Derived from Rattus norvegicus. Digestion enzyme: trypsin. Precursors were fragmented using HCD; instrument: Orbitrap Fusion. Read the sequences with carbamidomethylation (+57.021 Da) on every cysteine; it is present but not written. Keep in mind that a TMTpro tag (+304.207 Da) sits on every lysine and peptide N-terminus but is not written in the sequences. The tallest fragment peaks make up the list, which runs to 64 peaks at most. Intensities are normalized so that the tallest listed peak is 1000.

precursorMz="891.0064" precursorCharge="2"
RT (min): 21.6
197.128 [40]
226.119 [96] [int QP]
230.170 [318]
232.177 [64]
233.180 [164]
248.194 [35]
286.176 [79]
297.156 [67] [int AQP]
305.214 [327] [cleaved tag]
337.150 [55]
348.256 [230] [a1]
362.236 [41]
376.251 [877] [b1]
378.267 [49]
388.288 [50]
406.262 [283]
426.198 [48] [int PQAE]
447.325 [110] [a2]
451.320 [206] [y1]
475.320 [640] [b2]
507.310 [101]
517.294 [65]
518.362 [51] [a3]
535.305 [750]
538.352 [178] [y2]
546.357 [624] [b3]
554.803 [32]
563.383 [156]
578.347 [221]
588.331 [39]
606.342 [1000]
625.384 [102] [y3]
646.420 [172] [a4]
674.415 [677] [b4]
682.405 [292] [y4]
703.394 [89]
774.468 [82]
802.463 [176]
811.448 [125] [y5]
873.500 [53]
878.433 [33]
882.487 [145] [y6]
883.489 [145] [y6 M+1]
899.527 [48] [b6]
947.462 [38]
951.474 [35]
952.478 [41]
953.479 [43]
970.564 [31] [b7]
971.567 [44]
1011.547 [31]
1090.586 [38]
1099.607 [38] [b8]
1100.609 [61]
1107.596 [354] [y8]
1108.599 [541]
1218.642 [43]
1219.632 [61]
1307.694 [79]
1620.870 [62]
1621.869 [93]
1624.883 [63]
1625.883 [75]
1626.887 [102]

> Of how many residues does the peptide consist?
12 amino acid residues.

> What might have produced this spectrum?
AVAQPQAEGSSK (0.99)

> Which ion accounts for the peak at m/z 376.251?
The m/z 376.251 peak is b1, meaning the first residue (A), charge 1+.